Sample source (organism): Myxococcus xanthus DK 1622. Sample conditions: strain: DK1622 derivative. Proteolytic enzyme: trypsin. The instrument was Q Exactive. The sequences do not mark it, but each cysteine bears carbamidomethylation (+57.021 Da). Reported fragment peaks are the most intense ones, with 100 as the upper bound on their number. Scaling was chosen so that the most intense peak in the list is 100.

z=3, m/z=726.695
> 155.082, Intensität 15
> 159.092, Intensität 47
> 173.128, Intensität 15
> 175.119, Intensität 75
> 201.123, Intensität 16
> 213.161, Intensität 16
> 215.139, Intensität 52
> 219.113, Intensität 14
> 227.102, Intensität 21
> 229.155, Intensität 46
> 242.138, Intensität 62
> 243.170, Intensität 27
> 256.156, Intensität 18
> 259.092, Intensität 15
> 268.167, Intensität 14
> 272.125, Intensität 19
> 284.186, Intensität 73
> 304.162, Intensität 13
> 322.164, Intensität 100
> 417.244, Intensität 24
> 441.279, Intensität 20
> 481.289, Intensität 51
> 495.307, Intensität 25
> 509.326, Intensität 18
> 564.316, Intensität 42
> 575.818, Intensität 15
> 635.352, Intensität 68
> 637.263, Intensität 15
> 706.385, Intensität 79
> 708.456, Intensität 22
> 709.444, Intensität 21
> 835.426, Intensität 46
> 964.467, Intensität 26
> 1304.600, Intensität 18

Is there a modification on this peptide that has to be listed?
Nope.

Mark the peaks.
175.119 is y1, 272.125 is b3, 304.162 is y2, 417.244 is y3, 564.316 is y4, 635.352 is y5, 706.385 is y6, 835.426 is y7, 964.467 is y8, 1304.600 is y12

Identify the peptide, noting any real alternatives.
1. VGDAFALTVGGPEEEAAFLER (prob. 99%)

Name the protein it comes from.
Uncharacterized protein (MXAN_4011, Q1D582), residues 61 to 81.

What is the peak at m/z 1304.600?
m/z 1304.600 is y12: the last 12 residues (GGPEEEAAFLER), charge 1+.